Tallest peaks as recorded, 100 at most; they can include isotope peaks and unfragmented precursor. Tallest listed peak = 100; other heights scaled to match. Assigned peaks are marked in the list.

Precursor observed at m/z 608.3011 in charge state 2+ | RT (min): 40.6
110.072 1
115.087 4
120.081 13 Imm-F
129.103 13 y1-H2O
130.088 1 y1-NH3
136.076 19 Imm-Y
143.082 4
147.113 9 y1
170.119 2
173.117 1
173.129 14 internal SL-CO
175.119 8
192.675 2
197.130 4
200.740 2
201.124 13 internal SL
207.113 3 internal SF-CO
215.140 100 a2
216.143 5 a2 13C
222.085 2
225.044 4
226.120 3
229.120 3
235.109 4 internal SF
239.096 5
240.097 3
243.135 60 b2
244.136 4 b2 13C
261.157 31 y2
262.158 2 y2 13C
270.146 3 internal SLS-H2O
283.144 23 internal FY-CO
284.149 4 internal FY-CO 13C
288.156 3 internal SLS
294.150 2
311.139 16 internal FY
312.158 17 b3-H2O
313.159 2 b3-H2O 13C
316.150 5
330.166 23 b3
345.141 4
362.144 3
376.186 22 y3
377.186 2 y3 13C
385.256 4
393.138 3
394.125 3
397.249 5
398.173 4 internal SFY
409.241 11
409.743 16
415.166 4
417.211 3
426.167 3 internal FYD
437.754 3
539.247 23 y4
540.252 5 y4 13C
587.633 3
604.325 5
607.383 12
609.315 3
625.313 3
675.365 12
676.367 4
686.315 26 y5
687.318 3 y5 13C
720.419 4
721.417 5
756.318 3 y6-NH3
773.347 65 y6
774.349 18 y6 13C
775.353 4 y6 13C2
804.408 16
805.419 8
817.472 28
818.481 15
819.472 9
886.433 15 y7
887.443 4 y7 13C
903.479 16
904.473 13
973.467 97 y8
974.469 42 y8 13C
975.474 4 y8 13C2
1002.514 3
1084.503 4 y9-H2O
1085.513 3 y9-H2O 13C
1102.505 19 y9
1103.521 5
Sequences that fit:
* LESLSFYDNK [0.99]
Elemental formula: C55H82N12O19
Cleavages seen: 9 of 9
From protein: Leucine-rich repeat neuronal protein 1 (LRRN1, Q6UXK5)
Position in protein: 241-250
Neutral mass: 1214.588 Da

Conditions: The sample originates from Homo sapiens. Method used for fragmentation: HCD.